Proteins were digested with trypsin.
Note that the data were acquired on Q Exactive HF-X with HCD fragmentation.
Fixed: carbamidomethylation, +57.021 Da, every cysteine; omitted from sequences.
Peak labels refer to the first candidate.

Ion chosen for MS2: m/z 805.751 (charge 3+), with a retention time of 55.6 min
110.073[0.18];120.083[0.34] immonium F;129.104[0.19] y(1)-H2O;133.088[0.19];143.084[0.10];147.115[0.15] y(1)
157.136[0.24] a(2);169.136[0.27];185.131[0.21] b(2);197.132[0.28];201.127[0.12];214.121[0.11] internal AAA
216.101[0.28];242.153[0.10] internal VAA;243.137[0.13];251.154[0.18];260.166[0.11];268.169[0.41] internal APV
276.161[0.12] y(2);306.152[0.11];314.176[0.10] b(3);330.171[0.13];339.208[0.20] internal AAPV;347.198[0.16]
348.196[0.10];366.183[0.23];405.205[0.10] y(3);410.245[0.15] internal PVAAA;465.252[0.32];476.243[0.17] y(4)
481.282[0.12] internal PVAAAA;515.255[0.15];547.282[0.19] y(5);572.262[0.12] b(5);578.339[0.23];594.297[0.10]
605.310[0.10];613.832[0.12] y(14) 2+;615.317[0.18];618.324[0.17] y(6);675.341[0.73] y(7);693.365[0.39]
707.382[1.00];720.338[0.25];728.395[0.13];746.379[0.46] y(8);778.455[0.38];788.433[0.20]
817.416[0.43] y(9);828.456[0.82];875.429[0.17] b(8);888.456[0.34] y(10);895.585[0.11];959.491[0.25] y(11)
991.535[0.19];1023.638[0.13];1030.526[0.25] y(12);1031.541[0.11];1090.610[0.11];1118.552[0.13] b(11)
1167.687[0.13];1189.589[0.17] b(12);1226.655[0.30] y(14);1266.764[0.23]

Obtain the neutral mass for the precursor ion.
The value is 2414.231 Da, the product of (m/z − 1.00728) and 3.

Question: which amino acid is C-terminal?
K, that is, lysine.

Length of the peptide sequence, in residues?
It has 26 residues.

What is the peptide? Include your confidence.
AIEEEFGVTAAAPVAAAAAGAAAEEK
Chance of being right: 0.99
Also possible: none

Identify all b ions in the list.
b2, b3, b5, b8, b11 and b12.